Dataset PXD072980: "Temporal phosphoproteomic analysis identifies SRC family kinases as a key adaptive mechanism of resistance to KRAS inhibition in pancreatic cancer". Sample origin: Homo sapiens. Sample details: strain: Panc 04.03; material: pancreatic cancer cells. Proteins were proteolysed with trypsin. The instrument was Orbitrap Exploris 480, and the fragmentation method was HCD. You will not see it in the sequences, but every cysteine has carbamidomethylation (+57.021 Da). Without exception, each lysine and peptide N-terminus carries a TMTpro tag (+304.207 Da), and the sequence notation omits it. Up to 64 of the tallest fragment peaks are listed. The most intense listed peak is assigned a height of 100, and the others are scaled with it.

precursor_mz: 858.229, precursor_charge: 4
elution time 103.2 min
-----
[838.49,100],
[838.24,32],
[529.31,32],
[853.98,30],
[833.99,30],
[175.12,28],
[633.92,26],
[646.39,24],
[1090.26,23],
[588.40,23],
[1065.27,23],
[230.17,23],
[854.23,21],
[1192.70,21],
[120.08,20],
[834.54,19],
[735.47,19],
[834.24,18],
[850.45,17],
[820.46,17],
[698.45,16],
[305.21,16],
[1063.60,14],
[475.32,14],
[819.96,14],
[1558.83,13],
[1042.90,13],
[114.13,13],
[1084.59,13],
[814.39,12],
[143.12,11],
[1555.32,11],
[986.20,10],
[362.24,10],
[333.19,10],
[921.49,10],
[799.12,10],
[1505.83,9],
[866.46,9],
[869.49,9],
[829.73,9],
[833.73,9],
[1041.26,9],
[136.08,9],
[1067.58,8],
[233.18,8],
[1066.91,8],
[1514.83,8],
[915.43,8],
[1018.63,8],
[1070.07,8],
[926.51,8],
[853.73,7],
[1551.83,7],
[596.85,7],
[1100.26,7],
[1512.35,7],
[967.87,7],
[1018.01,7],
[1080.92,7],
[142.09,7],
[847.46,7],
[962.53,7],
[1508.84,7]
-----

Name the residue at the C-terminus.
R (arginine).

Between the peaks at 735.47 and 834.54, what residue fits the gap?
A difference of 99.07 is observed; it matches valine (V), residue mass 99.07.

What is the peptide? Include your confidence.
GILFVKEY(+79.97)VNASEVSSGKPVSAR (near certain, 99%)

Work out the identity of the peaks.
| m/z | ion |
|---|---|
| 120.08 | imm(F) |
| 136.08 | imm(Y) |
| 175.12 | y1 |
| 305.21 | cleaved tag |
| 333.19 | y3 |
| 362.24 | b1 |
| 475.32 | b2 |
| 529.31 | y5 |
| 588.40 | b3 |
| 596.85 | y9²⁺ |
| 633.92 | b6²⁺ |
| 646.39 | y10²⁺ |
| 698.45 | b7²⁺ |
| 735.47 | b4 |
| 819.96 | b8²⁺ |
| 820.46 | b8²⁺ iso1 |
| 833.73 | precursor-H3PO4⁴⁺ |
| 833.99 | precursor-H3PO4⁴⁺ iso1 |
| 834.24 | precursor-H3PO4⁴⁺ iso2 |
| 834.54 | b5 |
| 853.73 | precursor-H2O⁴⁺ |
| 853.98 | precursor-NH3⁴⁺ |
| 854.23 | precursor-NH3⁴⁺ iso1 |
| 869.49 | b9²⁺ |
| 926.51 | b10²⁺ |
| 967.87 | b18³⁺ |
| 1018.01 | y16²⁺ |
| 1018.63 | y7 |
| 1070.07 | b13²⁺ |
| 1192.70 | y9 |

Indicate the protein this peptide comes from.
Zinc finger protein 185 (ZNF185, O15231), residues 574 to 596.